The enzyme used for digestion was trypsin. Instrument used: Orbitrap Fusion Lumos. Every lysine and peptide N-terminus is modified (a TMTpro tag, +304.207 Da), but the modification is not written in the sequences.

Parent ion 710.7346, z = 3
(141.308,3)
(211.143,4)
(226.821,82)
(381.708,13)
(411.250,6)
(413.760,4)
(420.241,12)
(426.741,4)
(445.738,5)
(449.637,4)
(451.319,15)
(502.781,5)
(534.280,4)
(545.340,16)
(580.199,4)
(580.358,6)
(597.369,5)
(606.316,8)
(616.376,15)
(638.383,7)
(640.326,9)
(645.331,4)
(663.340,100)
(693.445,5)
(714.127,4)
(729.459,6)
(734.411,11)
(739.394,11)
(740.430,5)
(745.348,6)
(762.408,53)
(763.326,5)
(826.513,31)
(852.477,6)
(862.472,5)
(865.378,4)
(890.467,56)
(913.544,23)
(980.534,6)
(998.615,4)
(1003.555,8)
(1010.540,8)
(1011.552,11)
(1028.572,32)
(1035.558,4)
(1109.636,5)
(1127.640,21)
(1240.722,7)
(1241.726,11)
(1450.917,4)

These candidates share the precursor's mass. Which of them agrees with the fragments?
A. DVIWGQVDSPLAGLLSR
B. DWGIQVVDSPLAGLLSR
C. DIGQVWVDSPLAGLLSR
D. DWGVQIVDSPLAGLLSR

The answer is D. Matches (b and y ions) = 10 for A, 12 for B, 10 for C and 15 for D.

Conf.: firm, 99%
Marked peaks: 211.143 internal PL | 413.760 y8^2 | 420.241 b1 | 545.340 y5 | 606.316 b2 | 616.376 y6 | 645.331 b3-18 | 663.340 b3 | 729.459 y7 | 734.411 a4 | 762.408 b4 | 826.513 y8 | 862.472 a5 | 890.467 b5 | 913.544 y9 | 1003.555 b6 | 1011.552 y10-17 | 1028.572 y10 | 1109.636 y11-18 | 1127.640 y11 | 1240.722 y12 | 1241.726 y12+i